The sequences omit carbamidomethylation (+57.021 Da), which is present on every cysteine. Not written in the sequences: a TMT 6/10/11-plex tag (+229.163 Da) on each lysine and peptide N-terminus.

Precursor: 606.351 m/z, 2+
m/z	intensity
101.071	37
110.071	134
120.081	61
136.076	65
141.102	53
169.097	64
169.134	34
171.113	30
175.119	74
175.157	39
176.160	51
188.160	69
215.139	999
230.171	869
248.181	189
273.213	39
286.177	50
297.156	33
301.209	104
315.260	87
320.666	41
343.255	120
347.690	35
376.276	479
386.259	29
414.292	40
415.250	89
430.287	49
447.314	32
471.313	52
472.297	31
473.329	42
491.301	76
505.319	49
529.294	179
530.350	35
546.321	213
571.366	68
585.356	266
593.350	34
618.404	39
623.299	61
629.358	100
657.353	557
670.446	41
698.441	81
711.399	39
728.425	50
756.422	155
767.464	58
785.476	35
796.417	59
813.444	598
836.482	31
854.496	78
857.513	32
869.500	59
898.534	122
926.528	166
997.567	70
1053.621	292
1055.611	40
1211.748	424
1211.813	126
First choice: ANNQVGLAPV (confidence 0.99)
Elemental formula: C50[13C]4H91N14[15N]O16
Calculated mass: 1210.6873 Da
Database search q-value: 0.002
Specificity: one end was not made by the enzyme
Residues the ladder does not order: P9-V10
Assigned peaks: y2 = 215.139, intact tag = 230.171, b6 = 813.444, b4 = 657.353, b3 = 529.294, b7 = 926.528, b5 = 756.422, a7 = 898.534, b1 = 301.209, a4 = 629.358, b2 = 415.250, b8 = 997.567, b6-NH3 = 796.417, a5 = 728.425, y3 = 286.177, a1 = 273.213, imm Q = 101.071

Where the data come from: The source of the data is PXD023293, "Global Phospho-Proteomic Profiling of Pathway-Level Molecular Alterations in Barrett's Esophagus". Organism(s): Homo sapiens. The sample: material: esophageal biopsy; multiplexed: Barrett's esophagus, paired adjacent normal and non-Barrett's control biopsies. Peptides were produced with trypsin as the protease. MS instrument: Q Exactive HF-X. Fragments with a clear isotope pattern were recalculated as singly charged ions.